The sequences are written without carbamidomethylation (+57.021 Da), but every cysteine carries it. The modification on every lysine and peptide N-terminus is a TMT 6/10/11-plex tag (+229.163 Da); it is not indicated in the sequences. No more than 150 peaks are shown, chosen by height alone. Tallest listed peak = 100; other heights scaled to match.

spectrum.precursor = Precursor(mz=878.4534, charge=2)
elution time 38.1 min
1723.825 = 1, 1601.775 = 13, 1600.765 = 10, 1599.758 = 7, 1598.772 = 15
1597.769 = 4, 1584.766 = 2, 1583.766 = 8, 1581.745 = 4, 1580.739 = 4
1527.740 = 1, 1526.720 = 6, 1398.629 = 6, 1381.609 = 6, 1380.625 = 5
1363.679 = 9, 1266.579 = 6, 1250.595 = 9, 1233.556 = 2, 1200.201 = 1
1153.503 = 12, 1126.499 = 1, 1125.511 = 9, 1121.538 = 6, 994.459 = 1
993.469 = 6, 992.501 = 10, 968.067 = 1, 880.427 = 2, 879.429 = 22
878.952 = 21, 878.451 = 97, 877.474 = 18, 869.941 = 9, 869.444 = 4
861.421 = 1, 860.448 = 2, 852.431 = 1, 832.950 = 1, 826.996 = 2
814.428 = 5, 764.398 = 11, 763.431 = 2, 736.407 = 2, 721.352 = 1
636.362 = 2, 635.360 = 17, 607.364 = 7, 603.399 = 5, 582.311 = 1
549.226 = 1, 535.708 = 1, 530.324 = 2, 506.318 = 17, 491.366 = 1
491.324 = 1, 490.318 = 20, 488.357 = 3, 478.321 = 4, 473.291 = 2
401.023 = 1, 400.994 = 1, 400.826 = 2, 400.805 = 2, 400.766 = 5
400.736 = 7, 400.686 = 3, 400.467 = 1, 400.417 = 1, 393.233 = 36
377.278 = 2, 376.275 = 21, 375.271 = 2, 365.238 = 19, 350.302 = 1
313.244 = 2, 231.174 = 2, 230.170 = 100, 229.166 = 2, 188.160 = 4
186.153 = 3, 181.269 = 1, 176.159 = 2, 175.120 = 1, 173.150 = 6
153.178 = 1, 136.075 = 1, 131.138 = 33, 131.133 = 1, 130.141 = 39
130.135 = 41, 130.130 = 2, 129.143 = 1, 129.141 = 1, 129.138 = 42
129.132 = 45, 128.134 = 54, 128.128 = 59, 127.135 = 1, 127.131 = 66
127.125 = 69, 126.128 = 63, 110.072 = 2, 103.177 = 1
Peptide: YLEEDNCINK
Confidence in the match: firm, 99%
PTMs: only the fixed ones; Chemical formula: C70[13C]8H124N16[15N]2O25S; Calculated monoisotopic mass: 1754.8915 Da; Precursor error: +0.4 ppm; Bonds covered: 8 of 9; Source protein: Nestin (Nes, P21263); Observed mass: 1754.892 Da; Order taken from the database: D5-N6
Peak labels:
376.28	y1 +K
490.32	y2 +N
603.40	y3 +I
763.43	y4 +C
992.50	y6 +DN
1121.54	y7 +E
1250.60	y8 +E
1363.68	y9 +L
393.23	b1 +Y
506.32	b2 +L
635.36	b3 +E
764.40	b4 +E
993.47	b6 +DN
1153.50	b7 +C
1266.58	b8 +I
1380.63	b9 +N
473.29	y2-NH3
860.45	y5-NH3
1233.56	y8-NH3
861.42	b5-H2O
365.24	a1
478.32	a2
607.36	a3
736.41	a4
1125.51	a7
869.44	parent-H2O^2+
869.94	parent-NH3^2+
878.45	parent^2+
136.08	imm Y
230.17	cleaved tag
126.13	reporter
127.13	reporter
127.13	reporter
127.14	reporter
128.13	reporter
128.13	reporter
129.13	reporter
129.14	reporter
129.14	reporter
129.14	reporter
130.13	reporter
130.14	reporter
130.14	reporter
131.13	reporter
131.14	reporter
231.17	cleaved tag isotope
377.28	y1 isotope
491.32	y2 isotope
636.36	b3 isotope
878.95	parent^2+ isotope

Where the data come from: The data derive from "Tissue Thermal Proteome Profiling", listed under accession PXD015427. This one is from Rattus norvegicus. Protease for the digest: trypsin. Mass spectrometer Q Exactive, fragmentation HCD.